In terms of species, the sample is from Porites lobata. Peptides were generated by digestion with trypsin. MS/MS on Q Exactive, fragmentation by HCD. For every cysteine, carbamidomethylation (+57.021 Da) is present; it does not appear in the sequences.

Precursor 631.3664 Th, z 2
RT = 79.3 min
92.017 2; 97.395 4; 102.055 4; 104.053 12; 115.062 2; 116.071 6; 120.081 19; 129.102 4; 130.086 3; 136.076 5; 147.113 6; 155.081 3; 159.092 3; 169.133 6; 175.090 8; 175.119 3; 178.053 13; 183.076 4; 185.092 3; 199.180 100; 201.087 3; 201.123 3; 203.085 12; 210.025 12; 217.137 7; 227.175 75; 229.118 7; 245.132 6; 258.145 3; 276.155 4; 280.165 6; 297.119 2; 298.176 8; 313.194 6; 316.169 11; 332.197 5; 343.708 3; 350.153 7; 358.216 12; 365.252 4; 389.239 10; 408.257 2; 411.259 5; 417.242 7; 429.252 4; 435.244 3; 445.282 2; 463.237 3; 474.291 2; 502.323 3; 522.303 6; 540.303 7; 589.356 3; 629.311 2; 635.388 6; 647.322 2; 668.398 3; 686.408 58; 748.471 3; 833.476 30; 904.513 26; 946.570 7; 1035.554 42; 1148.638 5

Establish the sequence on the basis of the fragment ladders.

Precursor at m/z 631.3664 and 2+, hence neutral mass 1260.718 Da.

y series, read from the C-terminus, starting from water plus a proton (19.018):
y1 147.113: +128.095 = K
y2 276.155: +129.042 = E
y3 389.239: +113.084 = L/I
y4 502.323: +113.084 = L/I
y5 589.356: +87.033 = S
y6 686.408: +97.052 = P
y7 833.476: +147.068 = F
y8 904.513: +71.037 = A
y9 1035.554: +131.041 = M
y10 1148.638: +113.084 = L/I
Interval from the last y ion to the full peptide (MH+): 113.09 = L/I

b series, N-terminal end first, starting from the mass of a proton (1.007):
b2 227.175: +226.168 = a gap consistent with L/I + L/I
b3 358.216: +131.041 = M
b4 429.252: +71.036 = A

The sequence assigned to this spectrum is ILMAFPSILEK, and its computed mass is 1260.715 Da. Caveat: nothing in these steps tells L from I.

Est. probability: 99%
Peak annotations: imm(E) 102.055 | imm(M) 104.053 | imm(F) 120.081 | y1-H2O 129.102 | y1-NH3 130.086 | y1 147.113 | internal-MA-CO 175.090 | internal-PS 185.092 | a2 199.180 | internal-SI 201.123 | internal-MA 203.085 | internal-LM-CO 217.137 | b2 227.175 | internal-LM 245.132 | y2-H2O 258.145 | y2 276.155 | internal-PSI-H2O 280.165 | internal-PSI 298.176 | internal-LMA 316.169 | y6++ 343.708 | internal-MAF 350.153 | b3 358.216 | y3 389.239 | internal-PSIL 411.259 | y7++ 417.242 | b4 429.252 | internal-LMAF 463.237 | y4 502.323 | internal-PSILE 540.303 | y5 589.356 | y6-H2O 668.398 | y6 686.408 | y7 833.476 | y8 904.513 | y9 1035.554 | y10 1148.638